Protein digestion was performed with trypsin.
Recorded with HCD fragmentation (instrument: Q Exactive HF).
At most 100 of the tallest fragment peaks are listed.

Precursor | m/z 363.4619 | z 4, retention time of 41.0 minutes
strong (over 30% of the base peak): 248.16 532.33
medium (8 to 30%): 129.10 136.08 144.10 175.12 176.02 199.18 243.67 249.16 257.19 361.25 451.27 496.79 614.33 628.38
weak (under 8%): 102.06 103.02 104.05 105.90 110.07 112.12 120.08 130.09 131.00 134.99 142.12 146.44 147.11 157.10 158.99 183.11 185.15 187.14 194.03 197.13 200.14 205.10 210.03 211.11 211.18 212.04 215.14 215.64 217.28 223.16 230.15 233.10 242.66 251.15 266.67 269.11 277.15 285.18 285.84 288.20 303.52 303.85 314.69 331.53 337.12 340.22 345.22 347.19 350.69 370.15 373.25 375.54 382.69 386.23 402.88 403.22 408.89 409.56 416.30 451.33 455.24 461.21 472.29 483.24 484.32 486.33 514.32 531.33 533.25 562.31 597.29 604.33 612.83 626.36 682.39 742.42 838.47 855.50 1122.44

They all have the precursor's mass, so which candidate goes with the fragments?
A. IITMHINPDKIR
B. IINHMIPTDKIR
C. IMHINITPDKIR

Selected: A, IITMHINPDKIR.

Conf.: 0.99
Ions assigned: 175.12 -> y1 | 288.20 -> y2 | 416.30 -> y3 | 531.33 -> y4 | 628.38 -> y5 | 314.69 -> y5(2+) | 742.42 -> y6 | 855.50 -> y7 | 285.84 -> y7(3+) | 496.79 -> y8(2+) | 331.53 -> y8(3+) | 562.31 -> y9(2+) | 612.83 -> y10(2+) | 408.89 -> y10(3+) | 200.14 -> y3-NH3(2+) | 199.18 -> a2 | 104.05 -> immonium M | 110.07 -> immonium H